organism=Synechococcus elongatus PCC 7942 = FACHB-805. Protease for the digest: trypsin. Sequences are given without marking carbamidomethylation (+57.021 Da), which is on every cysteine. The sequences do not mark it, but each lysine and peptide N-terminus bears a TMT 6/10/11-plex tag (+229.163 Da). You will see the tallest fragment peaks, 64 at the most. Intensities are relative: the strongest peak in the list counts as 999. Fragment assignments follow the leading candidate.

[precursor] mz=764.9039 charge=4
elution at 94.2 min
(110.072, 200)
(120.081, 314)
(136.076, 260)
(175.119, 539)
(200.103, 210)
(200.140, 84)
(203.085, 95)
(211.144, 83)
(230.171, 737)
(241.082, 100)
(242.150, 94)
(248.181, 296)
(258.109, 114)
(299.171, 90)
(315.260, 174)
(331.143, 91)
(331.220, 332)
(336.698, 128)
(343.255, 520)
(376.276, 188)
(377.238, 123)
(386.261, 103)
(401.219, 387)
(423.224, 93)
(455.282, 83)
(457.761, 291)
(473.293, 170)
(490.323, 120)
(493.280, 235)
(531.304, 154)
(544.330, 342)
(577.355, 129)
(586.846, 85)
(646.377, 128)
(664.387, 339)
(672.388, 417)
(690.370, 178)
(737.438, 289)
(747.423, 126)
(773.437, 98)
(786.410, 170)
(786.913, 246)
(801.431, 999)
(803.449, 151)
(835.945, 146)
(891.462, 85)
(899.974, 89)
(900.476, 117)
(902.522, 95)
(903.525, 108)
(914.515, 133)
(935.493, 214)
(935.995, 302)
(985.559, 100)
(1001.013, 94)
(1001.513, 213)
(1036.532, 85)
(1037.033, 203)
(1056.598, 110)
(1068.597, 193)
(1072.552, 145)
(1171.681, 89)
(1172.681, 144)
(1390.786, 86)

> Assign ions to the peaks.
y1 175.119
y2 331.220
y14++ 786.410
y15++ 835.945
y16++ 899.974
y17++ 935.493
y18++ 1001.013
y19++ 1036.532
b2 386.261
b3 473.293
b4 544.330
b5 672.388
b6 801.431
b7 914.515
b8 985.559
b9 1056.598
y16-NH3++ 891.462
b3-H2O 455.282
a6 773.437
internal AVA 242.150
internal AQV 299.171
internal MAQ 331.143
tag ion 230.171
y14++ isotope 786.913
y16++ isotope 900.476
y17++ isotope 935.995
y18++ isotope 1001.513
y19++ isotope 1037.033

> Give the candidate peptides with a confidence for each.
GVSAQELAAMAQVLQEQAVAVEASDRR
Posterior probability: 99%
Likely interfering peptide: SMLELVFAPAKDWIGR, 3+, precursor 764.44. Ions: y4 531.304, b4 690.370, b5 803.449, b6 902.522, y8 1171.681